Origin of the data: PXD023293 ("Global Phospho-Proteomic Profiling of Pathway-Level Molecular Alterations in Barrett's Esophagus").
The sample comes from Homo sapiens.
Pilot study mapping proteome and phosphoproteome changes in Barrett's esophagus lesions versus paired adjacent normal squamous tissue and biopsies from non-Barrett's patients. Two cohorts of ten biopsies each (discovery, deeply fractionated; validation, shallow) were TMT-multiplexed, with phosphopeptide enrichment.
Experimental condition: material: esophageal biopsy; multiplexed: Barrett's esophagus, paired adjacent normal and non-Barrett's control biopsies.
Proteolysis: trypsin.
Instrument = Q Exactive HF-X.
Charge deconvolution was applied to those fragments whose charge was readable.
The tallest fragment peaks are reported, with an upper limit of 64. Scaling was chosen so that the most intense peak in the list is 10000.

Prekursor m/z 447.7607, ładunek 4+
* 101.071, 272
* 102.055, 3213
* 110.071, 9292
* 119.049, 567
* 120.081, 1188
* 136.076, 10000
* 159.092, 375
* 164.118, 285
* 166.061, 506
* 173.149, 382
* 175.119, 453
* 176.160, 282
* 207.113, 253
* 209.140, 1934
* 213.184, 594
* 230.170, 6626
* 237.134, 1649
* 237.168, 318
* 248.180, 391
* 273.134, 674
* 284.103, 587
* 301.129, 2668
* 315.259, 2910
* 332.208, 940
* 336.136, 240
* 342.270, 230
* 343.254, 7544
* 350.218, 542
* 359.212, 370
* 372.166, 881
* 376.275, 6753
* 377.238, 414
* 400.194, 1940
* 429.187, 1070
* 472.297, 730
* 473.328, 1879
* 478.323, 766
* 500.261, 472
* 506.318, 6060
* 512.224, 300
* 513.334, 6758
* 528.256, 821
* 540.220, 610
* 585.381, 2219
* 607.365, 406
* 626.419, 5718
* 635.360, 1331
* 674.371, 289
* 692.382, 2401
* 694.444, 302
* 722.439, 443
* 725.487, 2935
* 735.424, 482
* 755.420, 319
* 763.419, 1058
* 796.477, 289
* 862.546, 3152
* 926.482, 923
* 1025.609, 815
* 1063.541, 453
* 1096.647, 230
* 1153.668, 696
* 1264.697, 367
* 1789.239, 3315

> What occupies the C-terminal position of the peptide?
The residue is lysine (K).

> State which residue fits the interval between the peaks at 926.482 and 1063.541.
The gap amounts to 137.059; the matching residue is histidine (H) at residue mass 137.059.

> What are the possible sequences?
[+229.1629]-IYEGAYHVLHK[+229.1629]
Certainty: secure, 99%

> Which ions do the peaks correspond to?
imm. E 102.055 | imm. H 110.071 | imm. Y 136.076 | int(HV-CO) 209.140 | intact tag 230.170 | int(HV) 237.134 | int(YH-CO) 273.134 | int(YH) 301.129 | a1 315.259 | b1 343.254 | int(HVL) 350.218 | int(AYH) 372.166 | y1 376.275 | int(GAYH) 429.187 | a2 478.323 | b2 506.318 | y2 513.334 | a3 607.365 | y3 626.419 | b3 635.360 | b4-H2O 674.371 | b4 692.382 | y4 725.487 | a5 735.424 | b5 763.419 | y5 862.546 | b6 926.482 | y6 1025.609 | b7 1063.541 | y7 1096.647 | y8 1153.668 | y9-H2O 1264.697

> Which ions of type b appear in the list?
b1, b2, b3, b4, b5, b6 and b7.

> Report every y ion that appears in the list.
y1, y2, y3, y4, y5, y6, y7 and y8.

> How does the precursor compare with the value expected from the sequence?
Theoretical m/z = 447.7607, thus error = +0.1 ppm.